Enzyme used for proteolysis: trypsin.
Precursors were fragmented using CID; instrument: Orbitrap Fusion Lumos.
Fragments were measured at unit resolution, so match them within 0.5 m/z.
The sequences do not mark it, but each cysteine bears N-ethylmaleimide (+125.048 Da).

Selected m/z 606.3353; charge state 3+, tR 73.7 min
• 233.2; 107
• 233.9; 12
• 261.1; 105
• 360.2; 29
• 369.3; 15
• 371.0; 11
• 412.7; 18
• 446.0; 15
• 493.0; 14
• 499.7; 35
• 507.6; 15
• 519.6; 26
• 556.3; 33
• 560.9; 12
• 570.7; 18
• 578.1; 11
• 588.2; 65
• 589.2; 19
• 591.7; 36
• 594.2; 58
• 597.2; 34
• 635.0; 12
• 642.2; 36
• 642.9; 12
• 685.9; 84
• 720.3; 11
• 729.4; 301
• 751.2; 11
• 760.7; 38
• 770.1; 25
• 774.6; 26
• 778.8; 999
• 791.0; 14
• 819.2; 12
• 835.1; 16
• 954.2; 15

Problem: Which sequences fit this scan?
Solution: FIVSSTALSSHLQAISR 99%

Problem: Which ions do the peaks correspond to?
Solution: {"a2": 233.2, "b2": 261.1, "b3": 360.2, "y9²⁺": 499.7, "y15³⁺": 519.6, "y11²⁺": 591.7, "y12²⁺": 642.2, "y13²⁺": 685.9, "y14²⁺": 729.4, "y15²⁺ or b15²⁺": 778.8}

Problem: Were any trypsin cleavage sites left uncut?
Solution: There are none.

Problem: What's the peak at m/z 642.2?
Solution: That peak, m/z 642.2, is y12²⁺: the last 12 residues (TALSSHLQAISR), charge 2+.

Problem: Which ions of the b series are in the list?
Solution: b2 and b3.